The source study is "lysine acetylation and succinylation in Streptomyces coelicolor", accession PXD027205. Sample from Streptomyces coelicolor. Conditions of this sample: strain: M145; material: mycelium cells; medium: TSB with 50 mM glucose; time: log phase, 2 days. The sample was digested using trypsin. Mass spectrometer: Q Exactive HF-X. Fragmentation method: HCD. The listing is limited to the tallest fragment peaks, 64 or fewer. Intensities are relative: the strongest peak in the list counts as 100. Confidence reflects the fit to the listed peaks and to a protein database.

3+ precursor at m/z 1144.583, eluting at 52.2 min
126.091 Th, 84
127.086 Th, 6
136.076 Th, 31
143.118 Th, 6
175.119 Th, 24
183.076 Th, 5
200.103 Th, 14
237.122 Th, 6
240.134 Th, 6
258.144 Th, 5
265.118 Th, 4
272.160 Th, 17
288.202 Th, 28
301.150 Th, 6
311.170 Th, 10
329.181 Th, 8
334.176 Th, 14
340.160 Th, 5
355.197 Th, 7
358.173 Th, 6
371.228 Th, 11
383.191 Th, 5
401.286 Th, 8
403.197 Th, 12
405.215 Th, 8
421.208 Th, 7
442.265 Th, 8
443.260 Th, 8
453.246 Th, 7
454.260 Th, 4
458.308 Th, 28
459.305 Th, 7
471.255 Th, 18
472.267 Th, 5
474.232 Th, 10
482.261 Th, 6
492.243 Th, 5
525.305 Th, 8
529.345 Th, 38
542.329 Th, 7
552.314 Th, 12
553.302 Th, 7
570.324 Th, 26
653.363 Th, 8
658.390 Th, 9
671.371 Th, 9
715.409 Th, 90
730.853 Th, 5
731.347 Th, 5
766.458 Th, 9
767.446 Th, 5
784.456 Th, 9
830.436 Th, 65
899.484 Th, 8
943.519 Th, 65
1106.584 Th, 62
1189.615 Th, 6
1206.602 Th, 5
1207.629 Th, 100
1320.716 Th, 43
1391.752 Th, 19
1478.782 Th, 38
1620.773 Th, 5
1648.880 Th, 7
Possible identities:
1. AQTGLVTLDSGYGNTAAYK(+42.01)SAITYLDGEAGILR (confident)
Mods: acetylation on K19 | Elemental formula: C151H239N39O52 | Calculated mass: 3430.7256 Da | Matched intensity: 93% | From protein: Citrate synthase (citA, Q9R339) | Position in protein: 36-68 | Organism: Streptomyces coelicolor | Precursor neutral mass: 3430.727 Da
Peak labels:
  175.119 y1
  288.202 y2
  401.286 y3
  458.308 y4
  529.345 y5
  658.390 y6
  715.409 y7
  830.436 y8
  943.519 y9
  472.267 y9 2+
  1106.584 y10
  1207.629 y11
  1320.716 y12
  1391.752 y13
  1478.782 y14
  1648.880 y15
  200.103 b2
  301.150 b3
  358.173 b4
  471.255 b5
  570.324 b6
  671.371 b7
  784.456 b8
  899.484 b9
  1206.602 b12
  1620.773 b17
  1189.615 y11-H2O
  183.076 b2-NH3
  340.160 b4-H2O
  453.246 b5-H2O
  552.314 b6-H2O
  553.302 b6-NH3
  653.363 b7-H2O
  443.260 a5
  542.329 a6
  237.122 int(TY-CO)
  240.134 int(K(+42.01)S-H2O)
  258.144 int(K(+42.01)S)
  265.118 int(TY)
  272.160 int(TGL)
  311.170 int(K(+42.01)SA-H2O)
  329.181 int(K(+42.01)SA)
  334.176 int(YK(+42.01))
  371.228 int(TGLV)
  403.197 int(YK(+42.01)S-H2O)
  405.215 int(AYK(+42.01))
  421.208 int(YK(+42.01)S)
  442.265 int(K(+42.01)SAI)
  492.243 int(AYK(+42.01)S)
  126.091 K(ac)-NH3 immonium
  136.076 Y immonium
  143.118 K(ac) immonium